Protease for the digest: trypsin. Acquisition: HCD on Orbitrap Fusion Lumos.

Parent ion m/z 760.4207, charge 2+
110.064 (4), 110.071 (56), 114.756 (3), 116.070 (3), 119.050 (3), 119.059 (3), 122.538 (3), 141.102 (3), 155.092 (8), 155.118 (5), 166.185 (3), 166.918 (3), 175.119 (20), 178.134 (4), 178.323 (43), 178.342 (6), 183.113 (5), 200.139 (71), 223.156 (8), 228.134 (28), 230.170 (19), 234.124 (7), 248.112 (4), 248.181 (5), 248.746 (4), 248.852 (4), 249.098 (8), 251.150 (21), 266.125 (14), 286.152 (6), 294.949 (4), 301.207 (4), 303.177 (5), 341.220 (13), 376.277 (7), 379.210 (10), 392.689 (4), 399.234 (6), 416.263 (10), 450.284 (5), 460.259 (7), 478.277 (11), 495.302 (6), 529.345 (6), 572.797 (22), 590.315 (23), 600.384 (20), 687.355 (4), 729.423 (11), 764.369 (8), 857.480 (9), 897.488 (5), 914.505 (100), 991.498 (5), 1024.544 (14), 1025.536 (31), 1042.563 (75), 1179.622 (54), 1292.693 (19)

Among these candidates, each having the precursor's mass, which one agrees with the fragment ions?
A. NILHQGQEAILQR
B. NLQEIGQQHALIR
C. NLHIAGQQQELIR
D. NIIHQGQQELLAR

The answer is NILHQGQEAILQR, option A. Matches (b and y ions) = 15 for A, 3 for B, 6 for C and 11 for D.

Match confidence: confident
Labelled peaks: y1 +R 175.119, y2 +Q 303.177, y3 +L 416.263, y4 +I 529.345, y5 +A 600.384, y6 +E 729.423, y7 +Q 857.480, y8 +G 914.505, y9 +Q 1042.563, y10 +H 1179.622, y10^2 590.315, b2 +NI 228.134, b3 +L 341.220, b4 +H 478.277, b9 991.498, y2-NH3 286.152, y3-NH3 399.234, y9-H2O 1024.544, y9-NH3 1025.536, a2 200.139, a4 450.284, int LH-CO 223.156, int LH 251.150, int HQ 266.125, int LHQ 379.210, imm H 110.071